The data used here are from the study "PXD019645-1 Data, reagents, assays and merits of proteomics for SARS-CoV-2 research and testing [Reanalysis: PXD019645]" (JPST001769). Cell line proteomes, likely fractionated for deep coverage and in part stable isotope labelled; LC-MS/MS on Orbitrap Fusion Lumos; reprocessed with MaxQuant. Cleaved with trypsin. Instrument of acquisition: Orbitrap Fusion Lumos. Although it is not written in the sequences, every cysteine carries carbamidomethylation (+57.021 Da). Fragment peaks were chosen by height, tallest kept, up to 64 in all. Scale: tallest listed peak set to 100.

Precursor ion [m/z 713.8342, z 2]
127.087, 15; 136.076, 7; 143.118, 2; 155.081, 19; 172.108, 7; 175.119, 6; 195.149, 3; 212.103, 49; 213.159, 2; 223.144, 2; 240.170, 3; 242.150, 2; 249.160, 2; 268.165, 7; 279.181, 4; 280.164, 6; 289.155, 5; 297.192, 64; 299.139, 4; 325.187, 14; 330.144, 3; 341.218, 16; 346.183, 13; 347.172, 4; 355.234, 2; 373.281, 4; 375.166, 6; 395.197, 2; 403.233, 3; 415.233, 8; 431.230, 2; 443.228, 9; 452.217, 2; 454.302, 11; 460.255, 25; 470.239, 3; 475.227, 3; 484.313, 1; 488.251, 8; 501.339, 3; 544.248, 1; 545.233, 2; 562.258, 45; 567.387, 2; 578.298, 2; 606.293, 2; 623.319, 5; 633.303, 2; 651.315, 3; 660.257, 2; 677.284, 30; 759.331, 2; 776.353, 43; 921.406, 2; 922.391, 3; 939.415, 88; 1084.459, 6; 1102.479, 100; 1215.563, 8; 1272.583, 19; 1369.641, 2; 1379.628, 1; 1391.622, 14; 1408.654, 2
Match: GPGLYYVDSEGNR
Reliability: 99%
Modifications: none | Formula: C62H91N17O22 | Precursor mass error: +1.0 ppm | Matched intensity: 82% | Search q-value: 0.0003
Peak assignments: y1+ 175.12 | y3+ 346.18 | y4+ 475.23 | y5+ 562.26 | y6+ 677.28 | y7+ 776.35 | y8+ 939.42 | y9+ 1102.48 | y10+ 1215.56 | y11+ 1272.58 | y12+ 1369.64 | b2+ 155.08 | b3+ 212.10 | b4+ 325.19 | b5+ 488.25 | b6+ 651.32 | y5-H2O+ 544.25 | y5-NH3+ 545.23 | y6-NH3+ 660.26 | y6-H2O++ 330.14 | y7-NH3+ 759.33 | y8-H2O+ 921.41 | y8-NH3+ 922.39 | y9-H2O+ 1084.46 | b5-H2O+ 470.24 | b6-H2O+ 633.30 | a2+ 127.09 | a4+ 297.19 | a5+ 460.26 | a6+ 623.32 | int. PGL 268.17 | int. PGLY 431.23 | immonium Y 136.08